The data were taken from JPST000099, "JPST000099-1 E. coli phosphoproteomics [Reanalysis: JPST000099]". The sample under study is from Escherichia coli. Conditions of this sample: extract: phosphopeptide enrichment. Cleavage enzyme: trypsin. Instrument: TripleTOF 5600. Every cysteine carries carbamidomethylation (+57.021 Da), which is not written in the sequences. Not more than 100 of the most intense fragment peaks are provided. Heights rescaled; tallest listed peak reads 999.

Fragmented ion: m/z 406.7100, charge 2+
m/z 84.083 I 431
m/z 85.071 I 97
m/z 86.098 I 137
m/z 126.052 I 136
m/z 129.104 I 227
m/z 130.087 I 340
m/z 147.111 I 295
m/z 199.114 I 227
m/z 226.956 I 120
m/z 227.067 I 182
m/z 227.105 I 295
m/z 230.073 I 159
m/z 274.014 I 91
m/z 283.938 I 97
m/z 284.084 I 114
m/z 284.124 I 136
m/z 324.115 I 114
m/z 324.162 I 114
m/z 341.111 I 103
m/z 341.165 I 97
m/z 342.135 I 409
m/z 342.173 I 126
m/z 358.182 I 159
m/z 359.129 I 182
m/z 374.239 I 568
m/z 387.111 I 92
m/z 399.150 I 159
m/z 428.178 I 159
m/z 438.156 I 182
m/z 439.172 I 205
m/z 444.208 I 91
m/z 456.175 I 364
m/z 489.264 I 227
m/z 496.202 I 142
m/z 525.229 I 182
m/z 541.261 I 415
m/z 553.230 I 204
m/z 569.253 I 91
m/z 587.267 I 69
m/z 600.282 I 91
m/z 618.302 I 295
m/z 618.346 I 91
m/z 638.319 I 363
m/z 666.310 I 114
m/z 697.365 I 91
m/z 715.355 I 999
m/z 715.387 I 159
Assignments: Imm-L/I = 86.098, y1-NH3 = 130.087, y1 = 147.111, b3 = 324.162, y7++ = 358.182, y4 = 374.239, int(PEDG) = 399.150, b4 = 439.172, y5 = 489.264, b5 = 496.202, a6 = 525.229, b6 = 553.230, int(PEDGGI) = 569.253, y6 = 618.302, b7 = 666.310, y7-H2O = 697.365, y7 = 715.355
What it could be:
* PPEDGGIK - near certain, 99%
Formula: C35H57N9O13 | Calculated mass: 811.4076 Da | Error: -2.6 ppm | Cleavages seen: 7 of 7 | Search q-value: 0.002